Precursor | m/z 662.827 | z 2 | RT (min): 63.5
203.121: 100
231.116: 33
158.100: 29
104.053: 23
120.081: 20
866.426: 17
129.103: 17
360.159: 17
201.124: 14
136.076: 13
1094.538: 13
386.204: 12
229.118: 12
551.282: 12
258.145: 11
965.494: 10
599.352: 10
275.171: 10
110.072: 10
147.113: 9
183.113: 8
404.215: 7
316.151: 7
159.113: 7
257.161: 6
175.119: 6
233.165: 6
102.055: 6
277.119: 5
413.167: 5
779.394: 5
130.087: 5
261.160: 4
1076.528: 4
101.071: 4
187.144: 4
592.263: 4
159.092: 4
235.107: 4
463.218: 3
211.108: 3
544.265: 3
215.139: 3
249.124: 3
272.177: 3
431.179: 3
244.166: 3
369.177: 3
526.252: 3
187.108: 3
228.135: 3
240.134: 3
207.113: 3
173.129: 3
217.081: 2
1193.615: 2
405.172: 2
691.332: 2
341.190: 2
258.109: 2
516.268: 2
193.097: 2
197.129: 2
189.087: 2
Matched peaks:
101.07: immonium Q
102.06: immonium E
104.05: immonium M
120.08: immonium F
129.10: y1-H2O
130.09: y1-NH3
147.11: y1
159.11: int VS-CO
187.11: int VS
201.12: int VE-CO
203.12: a2
211.11: int VE-H2O
229.12: int VE
231.12: b2
233.17: int LF-CO
249.12: int FE-CO
257.16: y2-H2O
258.11: int EQ
258.15: y2-NH3
261.16: int LF
275.17: y2
277.12: int FE
316.15: int EVS
360.16: b3
386.20: y3-H2O
404.22: y3
431.18: int EVSD
463.22: int SDLF
551.28: y4
779.39: y6
866.43: y7
965.49: y8
1076.53: y9-H2O
1094.54: y9
1193.62: y10
Candidate sequences:
1. MVEVSDLFEQK (prob. 99%)
Modified residues: none | Bond coverage: 9 of 10 | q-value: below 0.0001 | Protein match: Poly(A) RNA polymerase, mitochondrial (MTPAP, O46102) | Protein positions: 543-553 | Organism: Drosophila melanogaster | Neutral mass: 1323.639 Da

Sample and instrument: This sample is of Drosophila melanogaster origin. Proteolysis: trypsin. Run on Q Exactive, fragmented with HCD.